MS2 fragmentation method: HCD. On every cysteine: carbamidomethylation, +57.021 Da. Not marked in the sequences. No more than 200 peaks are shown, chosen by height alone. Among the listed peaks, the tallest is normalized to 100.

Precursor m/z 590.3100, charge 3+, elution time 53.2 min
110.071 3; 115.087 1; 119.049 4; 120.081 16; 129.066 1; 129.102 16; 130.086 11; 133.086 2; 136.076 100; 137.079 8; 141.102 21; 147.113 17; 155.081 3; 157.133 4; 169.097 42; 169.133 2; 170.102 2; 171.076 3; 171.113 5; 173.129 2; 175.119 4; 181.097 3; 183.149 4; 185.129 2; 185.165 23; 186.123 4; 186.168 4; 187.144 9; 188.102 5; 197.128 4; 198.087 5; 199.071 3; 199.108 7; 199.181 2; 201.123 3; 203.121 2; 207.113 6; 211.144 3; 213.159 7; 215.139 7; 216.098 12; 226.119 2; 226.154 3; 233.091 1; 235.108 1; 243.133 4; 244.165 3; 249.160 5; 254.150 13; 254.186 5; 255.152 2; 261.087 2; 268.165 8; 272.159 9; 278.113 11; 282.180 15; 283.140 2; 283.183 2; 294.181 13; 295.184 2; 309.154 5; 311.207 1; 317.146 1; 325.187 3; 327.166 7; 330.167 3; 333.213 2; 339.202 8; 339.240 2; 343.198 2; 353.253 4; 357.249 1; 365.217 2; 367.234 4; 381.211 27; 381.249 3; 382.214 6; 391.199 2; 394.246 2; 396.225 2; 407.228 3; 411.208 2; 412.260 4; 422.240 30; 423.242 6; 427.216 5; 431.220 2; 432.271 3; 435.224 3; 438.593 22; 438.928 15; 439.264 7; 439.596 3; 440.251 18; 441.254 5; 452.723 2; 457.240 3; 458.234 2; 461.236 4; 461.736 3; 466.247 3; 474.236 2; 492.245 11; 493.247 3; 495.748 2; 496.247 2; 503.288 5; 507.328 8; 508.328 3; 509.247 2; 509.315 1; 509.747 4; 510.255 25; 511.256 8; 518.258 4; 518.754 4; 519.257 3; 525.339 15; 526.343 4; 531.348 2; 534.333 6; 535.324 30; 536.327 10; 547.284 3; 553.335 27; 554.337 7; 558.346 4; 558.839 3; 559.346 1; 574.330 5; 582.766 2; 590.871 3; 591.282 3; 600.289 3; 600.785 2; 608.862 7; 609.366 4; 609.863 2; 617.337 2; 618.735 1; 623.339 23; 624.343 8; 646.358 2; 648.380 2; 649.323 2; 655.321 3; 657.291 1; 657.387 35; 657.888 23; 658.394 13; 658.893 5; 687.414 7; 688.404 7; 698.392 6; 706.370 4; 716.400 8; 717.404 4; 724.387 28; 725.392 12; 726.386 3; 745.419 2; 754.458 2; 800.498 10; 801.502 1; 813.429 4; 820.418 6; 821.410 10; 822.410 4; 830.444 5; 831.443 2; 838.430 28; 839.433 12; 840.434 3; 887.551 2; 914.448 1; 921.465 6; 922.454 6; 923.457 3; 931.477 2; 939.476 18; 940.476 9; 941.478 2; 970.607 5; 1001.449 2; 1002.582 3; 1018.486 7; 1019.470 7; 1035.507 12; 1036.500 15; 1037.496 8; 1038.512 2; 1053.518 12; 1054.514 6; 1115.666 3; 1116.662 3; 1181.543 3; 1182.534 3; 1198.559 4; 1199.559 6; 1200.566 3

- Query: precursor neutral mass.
  A neutral mass of 1767.908 Da follows from (m/z − 1.00728) × 3.

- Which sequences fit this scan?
  1. PAIGTLYNTNTLESFK (very high, 99%)

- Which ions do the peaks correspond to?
  136.076 [Y immonium] | 169.097 [b2] | 535.324 [b6-H2O] | 422.240 [b5-H2O] | 724.387 [y6] | 838.430 [y7] | 381.211 [y3] | 553.335 [b6] | 510.255 [y4] | 623.339 [y5] | 141.102 [a2] | 440.251 [b5] | 939.476 [y8] | 147.113 [y1] | 129.102 [y1-H2O] | 120.081 [F immonium] | 1036.500 [y9-NH3] | 525.339 [a6] | 282.180 [b3] | 254.150 [internal IGT-H2O] | 294.181 [y2] | 839.433 [y7 13C] | 725.392 [y6 13C] | 216.098 [internal NT] | 1053.518 [y9] | 1035.507 [y9-H2O] | 278.113 [internal YN] | 492.245 [y4-H2O] | 130.086 [y1-NH3] | 536.327 [b6-H2O 13C] | 821.410 [y7-NH3] | 187.144 [internal TL-CO] | 272.159 [internal IGT] | 940.476 [y8 13C] | 716.400 [b7] | 624.343 [y5 13C] | 1037.496 [y9-NH3 13C] | 339.202 [b4] | 137.079 [Y immonium 13C] | 511.256 [y4 13C] | 554.337 [b6 13C] | 688.404 [a7] | 215.139 [internal TL] | 921.465 [y8-H2O] | 922.454 [y8-NH3] | 1054.514 [y9 13C] | 1199.559 [y10-NH3] | 382.214 [y3 13C] | 207.113 [internal SF-CO] | 423.242 [b5-H2O 13C] | 820.418 [y7-H2O] | 698.392 [b7-H2O] | 830.444 [b8] | 171.113 [internal IG] | 441.254 [b5 13C] | 188.102 [internal NT-CO] | 254.186 [a3] | 198.087 [internal NT-H2O] | 157.133 [internal AI-CO] | 526.343 [a6 13C] | 518.258 [y9-H2O++] | 822.410 [y7-NH3 13C] | 706.370 [y6-H2O] | 197.128 [internal TL-H2O] | 518.754 [y9-NH3++] | 461.236 [y8-H2O++] | 243.133 [internal LE] | 717.404 [b7 13C] | 1200.566 [y10-NH3 13C] | 923.457 [y8-NH3 13C] | 461.736 [y8-H2O++ 13C] | 435.224 [internal GTLY] | 519.257 [y9-NH3++ 13C] | 330.167 [internal LES] | 840.434 [y7 13C2] | 493.247 [y4-H2O 13C] | 831.443 [b8 13C] | 295.184 [y2 13C] | 283.183 [b3 13C] | 185.129 [internal AI] | 391.199 [internal LYN] | 343.198 [internal AIGT] | 255.152 [internal IGT-H2O 13C] | 411.208 [y7-NH3++] | 170.102 [b2 13C] | 941.478 [y8 13C2] | 235.108 [internal SF] | 317.146 [internal TNT] | 311.207 [a4]

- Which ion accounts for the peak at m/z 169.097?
  The signal at m/z 169.097 corresponds to b2, namely the first 2 residues (PA), charge 1+.

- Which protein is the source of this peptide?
  Ubiquitin-like modifier-activating enzyme ATG7 (ATG7, O95352), residues 82 to 97.